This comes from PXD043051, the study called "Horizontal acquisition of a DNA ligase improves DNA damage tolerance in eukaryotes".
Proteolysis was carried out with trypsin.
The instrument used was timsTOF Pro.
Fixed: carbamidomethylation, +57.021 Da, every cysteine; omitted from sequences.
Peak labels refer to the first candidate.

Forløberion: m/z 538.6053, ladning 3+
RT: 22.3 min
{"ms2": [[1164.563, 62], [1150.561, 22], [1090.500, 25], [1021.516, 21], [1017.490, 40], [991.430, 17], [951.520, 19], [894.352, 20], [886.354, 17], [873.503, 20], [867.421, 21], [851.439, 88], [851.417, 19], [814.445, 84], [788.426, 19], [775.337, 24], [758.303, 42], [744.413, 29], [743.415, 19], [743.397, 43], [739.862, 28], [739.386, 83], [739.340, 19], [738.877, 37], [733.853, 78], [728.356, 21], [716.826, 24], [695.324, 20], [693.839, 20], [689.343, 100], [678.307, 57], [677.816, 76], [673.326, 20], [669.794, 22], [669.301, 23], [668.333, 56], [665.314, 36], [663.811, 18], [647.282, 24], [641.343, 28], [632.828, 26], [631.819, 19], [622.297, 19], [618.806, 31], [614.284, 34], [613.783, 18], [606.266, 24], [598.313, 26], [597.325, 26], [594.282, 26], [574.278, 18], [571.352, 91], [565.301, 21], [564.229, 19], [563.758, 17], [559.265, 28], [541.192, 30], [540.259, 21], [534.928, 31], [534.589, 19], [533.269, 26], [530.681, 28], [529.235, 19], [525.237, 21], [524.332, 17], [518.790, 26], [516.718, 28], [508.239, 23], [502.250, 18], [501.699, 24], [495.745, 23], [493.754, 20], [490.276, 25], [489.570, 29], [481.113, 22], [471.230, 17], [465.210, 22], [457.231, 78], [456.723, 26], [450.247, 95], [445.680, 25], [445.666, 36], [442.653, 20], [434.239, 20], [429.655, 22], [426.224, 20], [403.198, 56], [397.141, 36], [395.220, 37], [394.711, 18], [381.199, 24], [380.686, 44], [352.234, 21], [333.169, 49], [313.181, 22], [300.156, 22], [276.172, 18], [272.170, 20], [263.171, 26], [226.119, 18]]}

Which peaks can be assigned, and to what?
333.169	b3-H2O
394.711	y6++
450.247	b4
540.259	b9-H2O++
574.278	y9-NH3++
613.783	b10++
669.301	b11-NH3++
677.816	b11++
689.343	y11++
738.877	y12++
788.426	y6
1017.490	y8
1164.563	y9

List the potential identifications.
#1 HVNVFNDDREQIK, confident